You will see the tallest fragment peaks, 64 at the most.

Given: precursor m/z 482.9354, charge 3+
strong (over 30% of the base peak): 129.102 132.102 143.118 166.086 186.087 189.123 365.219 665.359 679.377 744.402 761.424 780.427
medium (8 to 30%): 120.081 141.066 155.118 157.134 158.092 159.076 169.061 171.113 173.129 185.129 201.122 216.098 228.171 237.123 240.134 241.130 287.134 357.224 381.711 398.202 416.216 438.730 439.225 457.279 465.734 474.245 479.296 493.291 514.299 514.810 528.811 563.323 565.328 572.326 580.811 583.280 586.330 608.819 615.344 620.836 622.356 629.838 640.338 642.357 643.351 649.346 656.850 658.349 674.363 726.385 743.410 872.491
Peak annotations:
ion	m/z
y1	132.102
y2	189.123
y13++	674.363
b2	201.122
b3	357.224
b5	586.330
b6	643.351
b7	744.402
b8	872.491
b9++	493.291
b10++	528.811
b11++	572.326
b12++	629.838
b13++	658.349
y2-H2O	171.113
y13-H2O++	665.359
b7-H2O	726.385
b11-H2O++	563.323
b12-H2O++	620.836
b13-H2O++	649.346
a2	173.129
int TQG	287.134
Proposed sequence: VTRTQGTKIASDGL [near certain, 99%]
Error: +0.4 ppm; Bond coverage: 12 of 13; Source protein: Small ribosomal subunit protein eS1 (RPS3A, P61247); Location: 49-62; Species: Homo sapiens

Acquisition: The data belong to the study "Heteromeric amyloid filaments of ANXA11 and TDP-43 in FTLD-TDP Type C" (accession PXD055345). The sample was obtained from Homo sapiens. The sample: material: prefrontal cortex, sarkosyl-insoluble filament extract; clinical group: FTLD-TDP type C; extract: sarkosyl-insoluble, chymotrypsin digest; fraction: 2. Proteins were cut into peptides with chymotrypsin. The fragmentation method was HCD, and the measurements were made on Q Exactive Plus.